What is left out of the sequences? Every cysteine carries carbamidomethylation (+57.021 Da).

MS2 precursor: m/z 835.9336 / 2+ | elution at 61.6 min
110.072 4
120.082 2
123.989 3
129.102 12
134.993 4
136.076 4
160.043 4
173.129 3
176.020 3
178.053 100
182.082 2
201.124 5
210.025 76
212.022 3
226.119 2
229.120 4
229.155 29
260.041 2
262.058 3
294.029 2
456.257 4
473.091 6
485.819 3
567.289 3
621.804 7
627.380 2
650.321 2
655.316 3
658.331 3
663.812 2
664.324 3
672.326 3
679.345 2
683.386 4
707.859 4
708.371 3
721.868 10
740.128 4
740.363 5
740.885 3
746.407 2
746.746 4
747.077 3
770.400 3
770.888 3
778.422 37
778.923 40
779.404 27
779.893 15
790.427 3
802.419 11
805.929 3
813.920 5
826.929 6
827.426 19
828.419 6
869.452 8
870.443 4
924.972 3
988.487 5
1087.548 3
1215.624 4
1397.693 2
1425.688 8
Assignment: DIARQVGEGCRTVPL
ID confidence: 99%
PTMs: only the fixed ones
Calculated monoisotopic mass: 1669.8570 Da
Explained intensity: 38%
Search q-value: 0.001
Source protein: Septin-6 (SEPTIN6, Q14141)
Protein positions: 5-19
Species: Homo sapiens
Stretches of unproven order: A3-R4, G7-E8, G9-R11
Fragment matches: 778.923 [y14++ isotope], 778.422 [y14++], 229.155 [y2], 827.426 [precursor-NH3++], 802.419 [y7], 721.868 [b13++], 1425.688 [b13-NH3], 869.452 [b8], 621.804 [b11++], 826.929 [precursor-H2O++], 988.487 [y9], 201.124 [a2], 1215.624 [y11], 229.120 [b2], 456.257 [b4], 683.386 [b6], 672.326 [b12++], 1087.548 [y10], 770.400 [b14++], 567.289 [b5-NH3], 663.812 [b12-NH3++]

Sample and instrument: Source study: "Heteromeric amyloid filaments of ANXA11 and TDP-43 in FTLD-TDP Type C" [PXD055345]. Derived from Homo sapiens. Sample conditions: material: prefrontal cortex, sarkosyl-insoluble filament extract; clinical group: FTLD-TDP type C; extract: sarkosyl-insoluble, chymotrypsin digest; fraction: 3. Protease for the digest: chymotrypsin. Fragment spectra were generated by HCD and measured on Q Exactive Plus.